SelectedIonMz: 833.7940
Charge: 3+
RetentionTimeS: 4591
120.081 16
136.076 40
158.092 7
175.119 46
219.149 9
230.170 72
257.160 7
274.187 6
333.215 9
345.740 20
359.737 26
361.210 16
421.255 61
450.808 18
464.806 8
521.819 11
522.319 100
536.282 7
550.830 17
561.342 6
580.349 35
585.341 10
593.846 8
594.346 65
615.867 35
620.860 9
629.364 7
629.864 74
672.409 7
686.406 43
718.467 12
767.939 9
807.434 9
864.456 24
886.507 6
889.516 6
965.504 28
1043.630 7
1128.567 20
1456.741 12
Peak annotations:
ion	m/z
y1 +R	175.119
y2 +V	274.187
y3 +F	421.255
y4 +D	536.282
y7 +SAL	807.434
y8 +G	864.456
y9 +T	965.504
y10 +Y	1128.567
y14	1456.741
b1 +(+229.16)-M	361.210
b2 +K(+229.16)	718.467
b2(2+)	359.737
b4(2+) +PL	464.806
b5 +D	1043.630
b5(2+)	522.319
b6(2+) +G	550.830
b7(2+) +S	594.346
b8(2+) +A	629.864
b9(2+) +L	686.406
b10(2+) +Y	767.939
y1-17	158.092
y2-17	257.160
b7-18(2+)	585.341
b8-18(2+)	620.860
a1	333.215
immonium F	120.081
immonium Y	136.076
intact tag	230.170
Putative peptide: (+229.16)-MK(+229.16)PLDGSALYTGSALDFVR
Match confidence: 99%
Elemental formula: C107[13C]8H185N25[15N]2O32S; Theoretical neutral mass: 2498.3609 Da; Mass error: -0.3 ppm; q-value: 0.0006; Source protein: Collagen alpha-3(VI) chain (COL6A3, P12111); Residues: 515-533; Protein's organism: Homo sapiens; Neutral mass: 2498.360 Da; Order taken from the database: P3-L4, S13-L15

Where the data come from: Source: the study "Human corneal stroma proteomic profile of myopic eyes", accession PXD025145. The sample comes from Homo sapiens. The sample: run type: fraction series; material: corneal stroma tissue (surgical lenticule); clinical group: myopia; tmt channels: low myopia (3 pools) and high myopia (3 pools); fraction: fraction 14. Enzymatic digestion was performed using trypsin. Fragmentation by HCD; spectra measured on Q Exactive.